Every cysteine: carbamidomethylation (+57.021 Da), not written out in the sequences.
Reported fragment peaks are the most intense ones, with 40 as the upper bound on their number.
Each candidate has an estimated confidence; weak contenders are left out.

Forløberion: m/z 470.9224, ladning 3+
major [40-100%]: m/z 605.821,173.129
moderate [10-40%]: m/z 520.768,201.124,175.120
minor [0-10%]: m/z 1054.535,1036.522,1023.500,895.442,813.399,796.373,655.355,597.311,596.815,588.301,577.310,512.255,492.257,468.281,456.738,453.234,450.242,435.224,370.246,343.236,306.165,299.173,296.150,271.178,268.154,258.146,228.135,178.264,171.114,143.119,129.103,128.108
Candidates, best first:
  TVGIGAVSEEHRR	very strong
Monoisotopic mass: 1409.7375 Da | Mass error: +5.6 ppm | Share of listed intensity explained: 87% | Bonds covered: 9 of 12 | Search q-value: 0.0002 | Taxon: Rhizobium etli | Observed mass: 1409.745 Da
Interpreted peaks:
- 143.119: int GI-CO
- 171.114: int GI
- 173.129: a2
- 175.120: y1
- 201.124: b2
- 228.135: int GIG
- 258.146: b3
- 299.173: int GIGA
- 456.738: y7++
- 468.281: y3
- 492.257: y8++
- 512.255: y9-NH3++
- 520.768: y9++
- 577.310: y10++
- 596.815: y11-H2O++
- 605.821: y11++
- 655.355: y12++
- 796.373: y6-NH3
- 813.399: y6
- 895.442: y7-NH3
- 1023.500: y9-NH3

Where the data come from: Derived from Rhizobium etli CFN 42. Sample details: strain: CFN42; material: bacteroids from root nodules; setting: symbiosis with Phaseolus vulgaris; time: 18 days post-inoculation. The peptides result from digestion with trypsin. For these measurements the instrument was LTQ and fragmentation was done by HCD.